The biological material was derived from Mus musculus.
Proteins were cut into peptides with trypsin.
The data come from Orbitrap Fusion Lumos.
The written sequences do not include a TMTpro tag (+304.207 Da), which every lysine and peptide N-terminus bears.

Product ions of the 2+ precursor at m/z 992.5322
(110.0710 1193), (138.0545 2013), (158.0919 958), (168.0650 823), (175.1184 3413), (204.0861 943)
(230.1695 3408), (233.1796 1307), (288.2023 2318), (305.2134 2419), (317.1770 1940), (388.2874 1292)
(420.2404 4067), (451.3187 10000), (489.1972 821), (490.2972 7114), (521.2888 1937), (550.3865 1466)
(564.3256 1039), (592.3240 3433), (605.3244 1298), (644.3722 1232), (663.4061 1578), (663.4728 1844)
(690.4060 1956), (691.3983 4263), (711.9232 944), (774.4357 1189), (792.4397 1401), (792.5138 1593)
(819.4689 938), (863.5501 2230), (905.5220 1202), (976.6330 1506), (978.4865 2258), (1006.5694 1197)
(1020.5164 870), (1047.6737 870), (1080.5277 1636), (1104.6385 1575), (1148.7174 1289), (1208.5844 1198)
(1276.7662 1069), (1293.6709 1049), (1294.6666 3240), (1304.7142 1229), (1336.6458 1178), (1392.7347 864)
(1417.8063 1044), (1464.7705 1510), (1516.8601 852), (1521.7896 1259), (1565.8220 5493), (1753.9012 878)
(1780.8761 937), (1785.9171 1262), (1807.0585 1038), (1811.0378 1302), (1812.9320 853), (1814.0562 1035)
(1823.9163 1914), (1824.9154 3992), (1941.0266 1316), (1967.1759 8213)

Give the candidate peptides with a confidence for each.
DTAVTLTPFEDTLTR
ID confidence: 0.99
Other contenders: n/a

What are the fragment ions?
158.0919 [y1-NH3]; 175.1184 [y1]; 305.2134 [tag ion]; 420.2404 [b1]; 489.1972 [PFED internal]; 490.2972 [y4]; 521.2888 [b2]; 564.3256 [a3]; 592.3240 [b3]; 605.3244 [y5]; 691.3983 [b4]; 774.4357 [b5-H2O]; 792.4397 [b5]; 905.5220 [b6]; 978.4865 [y8]; 1006.5694 [b7]; 1293.6709 [y11]; 1392.7347 [y12]

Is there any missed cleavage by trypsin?
No.

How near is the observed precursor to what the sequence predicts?
+0.7 ppm, based on a calculated m/z of 992.5315.